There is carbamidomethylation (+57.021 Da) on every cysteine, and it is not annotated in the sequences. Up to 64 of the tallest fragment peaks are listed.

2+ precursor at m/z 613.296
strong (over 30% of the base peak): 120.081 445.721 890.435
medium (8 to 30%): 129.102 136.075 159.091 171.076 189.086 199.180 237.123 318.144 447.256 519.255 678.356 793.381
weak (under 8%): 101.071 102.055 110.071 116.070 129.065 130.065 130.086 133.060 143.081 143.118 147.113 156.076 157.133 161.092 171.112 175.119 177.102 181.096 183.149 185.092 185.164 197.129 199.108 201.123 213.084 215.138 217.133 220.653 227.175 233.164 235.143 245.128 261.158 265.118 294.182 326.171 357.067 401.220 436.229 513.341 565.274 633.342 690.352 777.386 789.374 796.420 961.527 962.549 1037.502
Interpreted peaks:
175.119: y(1) +R
436.229: y(3) +NF
565.274: y(4) +E
678.356: y(5) +L
793.381: y(6) +D
890.435: y(7) +P
445.721: y(7) 2+
1037.502: y(8) +F
519.255: y(8) 2+
189.086: b(2) +ST
171.076: b(2)-H2O
318.144: b(3)-H2O
161.092: a(2)
185.092: internal PD-CO
213.084: internal PD
217.133: internal FP-CO
245.128: internal FP
326.171: internal PDL
102.055: E immonium
120.081: F immonium
Peptide: STFPDLENFR (prob. 99%)
Modified residues: none | Calculated monoisotopic mass: 1224.5775 Da | Explained intensity: 61% | Measured neutral mass: 1224.577 Da | Order not fixed by the main ion series: S1-T2, N8-F9

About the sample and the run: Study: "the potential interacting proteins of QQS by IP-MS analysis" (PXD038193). The biological source of the sample is Arabidopsis thaliana. Sample details: material: anthers; time: flower stage 12-15; genotype: QQS overexpression (35S:QQS-GFP); extract: anti-GFP immunoprecipitation. Proteolysis: trypsin. Setup: LTQ, HCD.